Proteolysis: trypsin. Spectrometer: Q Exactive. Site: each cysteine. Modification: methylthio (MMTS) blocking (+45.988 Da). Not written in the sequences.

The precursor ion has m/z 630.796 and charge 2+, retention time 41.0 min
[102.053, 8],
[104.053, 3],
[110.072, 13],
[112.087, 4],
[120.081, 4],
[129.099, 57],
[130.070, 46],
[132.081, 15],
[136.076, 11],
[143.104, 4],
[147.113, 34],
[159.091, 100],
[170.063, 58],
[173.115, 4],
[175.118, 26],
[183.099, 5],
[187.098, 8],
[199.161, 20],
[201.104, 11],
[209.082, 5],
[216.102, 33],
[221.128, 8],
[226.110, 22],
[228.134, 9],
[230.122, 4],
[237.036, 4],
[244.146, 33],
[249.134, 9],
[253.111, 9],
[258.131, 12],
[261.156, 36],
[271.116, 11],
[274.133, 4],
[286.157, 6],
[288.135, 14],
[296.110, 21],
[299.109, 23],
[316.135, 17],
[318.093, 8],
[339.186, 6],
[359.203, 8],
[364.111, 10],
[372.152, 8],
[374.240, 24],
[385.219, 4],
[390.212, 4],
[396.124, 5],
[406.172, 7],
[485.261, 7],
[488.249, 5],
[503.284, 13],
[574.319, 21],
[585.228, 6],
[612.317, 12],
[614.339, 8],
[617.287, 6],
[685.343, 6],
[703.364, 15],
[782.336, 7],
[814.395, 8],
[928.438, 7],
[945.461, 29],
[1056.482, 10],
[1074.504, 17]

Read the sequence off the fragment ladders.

For precursor m/z 630.796 and charge 2+: neutral mass 1259.577 Da.

Series: y; read from: C-terminus; start: water plus a proton (19.018):
y1 147.113: +128.095 = K
y2 261.156: +114.043 = N
y3 374.240: +113.084 = L/I
y4 503.284: +129.044 = E
y5 574.319: +71.035 = A
y6 703.364: +129.045 = E
y8 945.461: +242.097 = a gap that could be N + Q
y9 1074.504: +129.043 = E
How far from the last y ion to MH+? 186.08 = W

These steps get as far as WE(242.097 Da)EAELNK, leaving the gaps open. I and L are not distinguished.

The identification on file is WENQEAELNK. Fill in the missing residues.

- NQ: calculated 242.102, observed 242.097
Total: 1259.578 Da calculated, 1259.577 Da from the precursor.

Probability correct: 99%
Marked peaks: y1 (147.113), y2 (261.156), y3 (374.240), y4 (503.284), y5 (574.319), y6 (703.364), y8 (945.461), y9 (1074.504), y7-NH3 (814.395), y8-NH3 (928.438), a2 (288.135), internal-ENQ (372.152), immonium W (159.091)